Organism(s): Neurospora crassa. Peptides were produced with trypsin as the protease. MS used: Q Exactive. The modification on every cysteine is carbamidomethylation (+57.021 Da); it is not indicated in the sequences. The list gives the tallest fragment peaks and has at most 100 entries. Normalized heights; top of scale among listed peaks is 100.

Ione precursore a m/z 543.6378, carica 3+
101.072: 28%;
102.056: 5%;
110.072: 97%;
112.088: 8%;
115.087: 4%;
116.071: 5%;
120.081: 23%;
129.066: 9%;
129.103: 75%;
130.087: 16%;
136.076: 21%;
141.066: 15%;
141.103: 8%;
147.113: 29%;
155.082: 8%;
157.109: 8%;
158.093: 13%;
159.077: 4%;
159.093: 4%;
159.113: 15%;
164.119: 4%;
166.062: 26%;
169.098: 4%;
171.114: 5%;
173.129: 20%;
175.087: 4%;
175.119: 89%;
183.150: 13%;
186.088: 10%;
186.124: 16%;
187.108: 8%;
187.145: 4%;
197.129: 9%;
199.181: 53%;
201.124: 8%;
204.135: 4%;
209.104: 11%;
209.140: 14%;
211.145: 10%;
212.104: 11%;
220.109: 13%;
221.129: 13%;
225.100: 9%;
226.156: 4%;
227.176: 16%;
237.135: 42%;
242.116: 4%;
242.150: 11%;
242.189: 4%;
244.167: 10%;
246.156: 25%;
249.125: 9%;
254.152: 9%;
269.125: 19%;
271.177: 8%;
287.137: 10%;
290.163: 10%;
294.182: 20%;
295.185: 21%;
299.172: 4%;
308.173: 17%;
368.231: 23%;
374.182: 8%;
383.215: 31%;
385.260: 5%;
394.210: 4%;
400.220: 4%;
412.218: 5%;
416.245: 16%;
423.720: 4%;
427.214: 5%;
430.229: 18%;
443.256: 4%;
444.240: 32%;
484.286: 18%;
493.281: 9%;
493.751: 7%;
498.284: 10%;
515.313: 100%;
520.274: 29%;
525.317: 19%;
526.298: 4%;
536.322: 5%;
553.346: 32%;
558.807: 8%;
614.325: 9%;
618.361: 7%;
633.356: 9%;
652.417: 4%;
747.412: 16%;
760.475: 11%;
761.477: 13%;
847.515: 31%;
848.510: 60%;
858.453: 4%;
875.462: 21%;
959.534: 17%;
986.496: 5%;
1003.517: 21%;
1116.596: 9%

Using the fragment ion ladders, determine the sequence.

The neutral mass is 1627.892 Da for the 3+ precursor at m/z 543.6378.

Starting from water plus a proton (19.018), the y series reads from the C-terminus:
y1 175.119: +156.101 = R
y2 246.156: +71.037 = A
y3 383.215: +137.059 = H
y4 520.274: +137.059 = H
y5 633.356: +113.082 = L/I
y6 747.412: +114.056 = N
y7 875.462: +128.050 = Q
y8 1003.517: +128.055 = Q
y9 1116.596: +113.079 = L/I
Intact peptide (MH+) less the final y ion: 512.30 = a gap, not read here

That gives (512.30 Da)LQQNLHHAR; these steps do not settle the rest. L stands for leucine or isoleucine, which have the same mass.

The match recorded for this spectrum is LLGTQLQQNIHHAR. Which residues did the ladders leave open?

Gap 512.30 -> LLGTQ (512.296)
Total: 1627.891 Da calculated, 1627.892 Da from the precursor.

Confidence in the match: firm
Matched peaks:
- 101.072: immonium Q
- 110.072: immonium H
- 112.088: immonium R-NH3
- 157.109: y1-H2O
- 158.093: y1-NH3
- 175.119: y1
- 199.181: a2
- 227.176: b2
- 246.156: y2
- 269.125: int. GTQ-H2O
- 287.137: int. GTQ
- 383.215: y3
- 400.220: int. LGTQ
- 493.751: y8-NH3 2+
- 520.274: y4
- 558.807: y9 2+
- 614.325: y10-NH3 2+
- 633.356: y5
- 747.412: y6
- 875.462: y7
- 986.496: y8-NH3
- 1003.517: y8
- 1116.596: y9